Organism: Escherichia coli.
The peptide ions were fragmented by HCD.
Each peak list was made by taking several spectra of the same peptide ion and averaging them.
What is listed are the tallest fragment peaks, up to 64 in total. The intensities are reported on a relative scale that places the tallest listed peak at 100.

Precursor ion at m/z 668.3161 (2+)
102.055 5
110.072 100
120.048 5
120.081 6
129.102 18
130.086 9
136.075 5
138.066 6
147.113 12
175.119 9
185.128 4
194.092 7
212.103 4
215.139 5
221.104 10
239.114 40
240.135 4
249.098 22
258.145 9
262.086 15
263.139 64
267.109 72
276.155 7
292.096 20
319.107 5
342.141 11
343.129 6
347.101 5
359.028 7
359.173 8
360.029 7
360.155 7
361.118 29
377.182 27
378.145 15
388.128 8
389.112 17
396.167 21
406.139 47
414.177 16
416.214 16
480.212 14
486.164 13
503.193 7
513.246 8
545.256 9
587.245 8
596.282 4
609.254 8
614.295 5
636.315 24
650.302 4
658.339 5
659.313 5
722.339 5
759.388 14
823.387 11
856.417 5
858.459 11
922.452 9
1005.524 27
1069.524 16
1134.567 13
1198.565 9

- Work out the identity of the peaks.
  H immonium at 110.072, b2 at 267.109, a2 at 239.114, y9-CH4SO at 1005.524, parent-CH4SO++ at 636.315, b2-H2O at 249.098, b3-H2O at 396.167, y1-H2O at 129.102, b3 at 414.177, y9 at 1069.524, y4-CH4SO at 416.214, y4 at 480.212, y7-CH4SO at 759.388, y10-CH4SO at 1134.567, y1 at 147.113, y7 at 823.387, y8-CH4SO at 858.459, y1-NH3 at 130.086, y2-H2O at 258.145, y8 at 922.452, y5-CH4SO at 545.256, y10 at 1198.565, b4 at 513.246, y5 at 609.254, y2 at 276.155, F immonium at 120.081, y6-CH4SO at 658.339, E immonium at 102.055, y6 at 722.339, b5 at 614.295, b7 at 856.417, TL internal at 215.139, parent-H2O++ at 659.313, b5-H2O at 596.282

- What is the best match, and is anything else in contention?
  1. HEFVTLEGM(+15.99)EK	99%

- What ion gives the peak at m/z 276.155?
  The annotation at m/z 276.155 is y2, which stands for the last 2 residues (EK), charge 1+.

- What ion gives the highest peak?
  m/z 110.072 is identified as H immonium, representing the immonium ion of histidine.

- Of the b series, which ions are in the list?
  b2, b3, b4, b5 and b7.